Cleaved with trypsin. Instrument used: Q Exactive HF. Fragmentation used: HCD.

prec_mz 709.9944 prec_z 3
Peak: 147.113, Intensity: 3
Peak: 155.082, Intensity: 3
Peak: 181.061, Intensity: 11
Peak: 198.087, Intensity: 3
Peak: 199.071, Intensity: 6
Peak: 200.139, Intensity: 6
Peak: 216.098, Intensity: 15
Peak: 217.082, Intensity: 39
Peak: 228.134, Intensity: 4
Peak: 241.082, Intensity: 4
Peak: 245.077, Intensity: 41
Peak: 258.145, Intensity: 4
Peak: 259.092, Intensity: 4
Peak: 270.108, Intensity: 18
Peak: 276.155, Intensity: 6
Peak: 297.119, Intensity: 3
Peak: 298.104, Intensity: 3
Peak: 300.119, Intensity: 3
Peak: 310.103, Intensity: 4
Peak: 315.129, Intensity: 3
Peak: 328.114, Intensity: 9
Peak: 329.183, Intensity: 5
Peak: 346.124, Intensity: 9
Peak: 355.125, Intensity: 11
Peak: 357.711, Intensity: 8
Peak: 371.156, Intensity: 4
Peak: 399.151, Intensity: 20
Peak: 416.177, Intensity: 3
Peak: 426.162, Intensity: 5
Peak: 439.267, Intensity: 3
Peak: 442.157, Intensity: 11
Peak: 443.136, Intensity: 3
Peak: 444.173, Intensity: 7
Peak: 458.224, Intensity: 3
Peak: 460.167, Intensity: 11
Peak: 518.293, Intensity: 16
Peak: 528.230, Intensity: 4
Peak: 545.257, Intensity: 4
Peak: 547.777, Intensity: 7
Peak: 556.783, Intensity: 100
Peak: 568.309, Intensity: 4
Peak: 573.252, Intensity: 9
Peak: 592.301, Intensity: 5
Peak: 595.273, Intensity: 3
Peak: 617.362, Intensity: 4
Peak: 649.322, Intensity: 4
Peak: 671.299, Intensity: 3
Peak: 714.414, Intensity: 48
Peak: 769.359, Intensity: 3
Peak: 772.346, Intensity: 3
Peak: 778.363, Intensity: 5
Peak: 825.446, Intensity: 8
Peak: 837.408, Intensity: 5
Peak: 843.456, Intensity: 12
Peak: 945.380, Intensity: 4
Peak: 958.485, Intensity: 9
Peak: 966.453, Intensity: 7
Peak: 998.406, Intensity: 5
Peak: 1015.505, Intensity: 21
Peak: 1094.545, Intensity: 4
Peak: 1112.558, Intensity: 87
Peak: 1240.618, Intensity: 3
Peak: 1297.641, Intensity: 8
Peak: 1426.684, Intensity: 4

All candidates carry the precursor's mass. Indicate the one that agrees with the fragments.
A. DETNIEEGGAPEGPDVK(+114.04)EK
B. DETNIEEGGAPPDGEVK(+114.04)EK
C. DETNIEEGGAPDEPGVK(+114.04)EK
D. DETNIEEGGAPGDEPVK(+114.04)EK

DETNIEEGGAPGDEPVK(+114.04)EK, labeled D. The counts of b and y ions that match are 18 for A, 18 for B, 18 for C and 22 for D.

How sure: firm, 99%
Peak annotations: y1 147.11, internal PG 155.08, internal TN-H2O 198.09, internal NI-CO 200.14, internal TN 216.10, a2 217.08, internal NI 228.13, internal EE-H2O 241.08, b2 245.08, y2-H2O 258.15, internal EE 259.09, internal PGD 270.11, y2 276.16, internal EGGA 315.13, b3-H2O 328.11, internal TNI 329.18, b3 346.12, y5^2 357.71, internal PGDE 399.15, internal PVK(+114.04) 439.27, b4-H2O 442.16, b4-NH3 443.14, internal ETNI 458.22, b4 460.17, y3 518.29, a5 545.26, y9-H2O^2 547.78, y9^2 556.78, internal EPVK(+114.04) 568.31, b5 573.25, y10^2 592.30, internal PGDEPV 595.27, y4 617.36, y12^2 649.32, y5 714.41, y14-H2O^2 769.36, y14^2 778.36, y6-H2O 825.45, y6 843.46, b9 945.38, y7 958.49, b10-H2O 998.41, y8 1015.51, y9-H2O 1094.55, y9 1112.56, y11 1240.62, y12 1297.64, y13 1426.68